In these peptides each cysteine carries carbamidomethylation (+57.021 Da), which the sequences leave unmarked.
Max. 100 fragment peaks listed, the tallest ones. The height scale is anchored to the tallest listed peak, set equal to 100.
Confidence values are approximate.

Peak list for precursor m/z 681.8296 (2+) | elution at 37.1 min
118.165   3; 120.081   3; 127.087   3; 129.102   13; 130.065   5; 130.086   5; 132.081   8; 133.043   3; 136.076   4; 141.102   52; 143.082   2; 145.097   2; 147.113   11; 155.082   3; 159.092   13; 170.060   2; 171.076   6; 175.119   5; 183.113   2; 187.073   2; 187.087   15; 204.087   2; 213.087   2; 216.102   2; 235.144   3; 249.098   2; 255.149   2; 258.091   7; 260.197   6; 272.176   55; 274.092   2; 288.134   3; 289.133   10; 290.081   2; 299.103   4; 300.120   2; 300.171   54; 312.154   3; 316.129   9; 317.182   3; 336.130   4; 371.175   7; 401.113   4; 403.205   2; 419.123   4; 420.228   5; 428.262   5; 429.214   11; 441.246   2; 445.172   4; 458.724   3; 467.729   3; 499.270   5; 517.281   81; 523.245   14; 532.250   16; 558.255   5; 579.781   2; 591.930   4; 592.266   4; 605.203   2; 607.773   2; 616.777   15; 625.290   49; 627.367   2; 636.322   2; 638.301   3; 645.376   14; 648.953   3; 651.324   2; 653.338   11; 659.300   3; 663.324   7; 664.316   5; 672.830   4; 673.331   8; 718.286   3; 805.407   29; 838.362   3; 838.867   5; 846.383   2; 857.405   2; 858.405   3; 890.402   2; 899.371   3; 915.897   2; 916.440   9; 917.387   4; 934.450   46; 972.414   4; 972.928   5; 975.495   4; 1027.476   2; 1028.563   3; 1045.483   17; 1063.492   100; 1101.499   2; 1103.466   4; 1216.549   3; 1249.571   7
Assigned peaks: y1-H2O 129.102, y1-NH3 130.086, immonium C(cam) 133.043, y1 147.113, immonium W 159.092, PC internal 258.091, y2 260.197, a2 272.176, WE-CO internal 288.134, CK internal 289.133, EC internal 290.081, b2 300.171, WE internal 316.129, PCL internal 371.175, EEC-H2O internal 401.113, y6^2 403.205, EEC internal 419.123, y3 420.228, b3 429.214, WEE internal 445.172, y7-H2O^2 458.724, y7^2 467.729, y4-H2O 499.270, y4 517.281, y8-H2O^2 523.245, y8^2 532.250, b4 558.255, WEEC internal 605.203, y9-NH3^2 616.777, y9^2 625.290, y5 645.376, p-H2O^2 672.830, b5 718.286, y6 805.407, b6 846.383, y7-H2O 916.440, y7 934.450, y8-H2O 1045.483, y8 1063.492, b8 1103.466, b9 1216.549, y9 1249.571
Ranked matches:
* LWEECKPCLK [99%]
Chemical formula: C60H95N15O17S2; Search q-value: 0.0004; Protein match: Clusterin (CLU, P10909); Location: 109-118; Organism: Homo sapiens; Peptide ends: one end was not made by the enzyme; Order not shown by the fragments: none

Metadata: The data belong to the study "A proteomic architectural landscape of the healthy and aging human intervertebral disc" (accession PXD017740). The sample was taken from Homo sapiens. Experimental condition: material: intervertebral disc; extract: 4M guanidine hydrochloride extract, tryptic peptides; fraction: high pH reversed-phase fraction 2. Protease used: trypsin. Instrument: Orbitrap Fusion Lumos (fragmentation by HCD).